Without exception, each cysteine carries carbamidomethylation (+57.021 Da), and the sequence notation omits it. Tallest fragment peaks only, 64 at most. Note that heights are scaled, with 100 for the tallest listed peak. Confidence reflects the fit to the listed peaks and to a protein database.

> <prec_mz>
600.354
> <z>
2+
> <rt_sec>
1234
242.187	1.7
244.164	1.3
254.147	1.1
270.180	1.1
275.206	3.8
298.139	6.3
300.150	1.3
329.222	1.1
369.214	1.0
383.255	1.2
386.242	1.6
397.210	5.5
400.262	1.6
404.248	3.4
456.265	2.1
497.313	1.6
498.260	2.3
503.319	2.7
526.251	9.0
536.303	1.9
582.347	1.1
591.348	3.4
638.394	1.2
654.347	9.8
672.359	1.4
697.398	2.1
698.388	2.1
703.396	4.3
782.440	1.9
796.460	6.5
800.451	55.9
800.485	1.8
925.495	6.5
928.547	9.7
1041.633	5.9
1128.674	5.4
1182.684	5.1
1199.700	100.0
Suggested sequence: ASLKPAEVEKK, high
Calculated mass: 1198.6921 Da; Bonds covered: 8 of 10; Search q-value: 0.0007; Observed mass: 1198.693 Da; Peptide ends: one end was not made by the enzyme; Order taken from the database: A6-E7
Peak assignments: y2+ (275.206) | y3+ (404.248) | y4+ (503.319) | y6+ (703.396) | y7+ (800.451) | y8+ (928.547) | y9+ (1041.633) | y10+ (1128.674) | b4+ (400.262) | b5+ (497.313) | b7+ (697.398) | b8+ (796.460) | b9+ (925.495) | y3-H2O+ (386.242) | y7-H2O+ (782.440) | y8-NH3++ (456.265) | b3-H2O+ (254.147) | a3+ (244.164) | precursor-H2O++ (591.348) | precursor+ (1199.700) | int LK (242.187) | int PAE (298.139) | int PAEV (397.210) | int PAEVE (526.251) | int PAEVEK (654.347)

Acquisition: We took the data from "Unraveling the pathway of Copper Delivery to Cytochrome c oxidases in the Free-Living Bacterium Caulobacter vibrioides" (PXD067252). Origin (species): Caulobacter vibrioides NA1000. The sample: strain: NA1000; material: whole cells. Protease: trypsin. Instrument used: timsTOF Pro.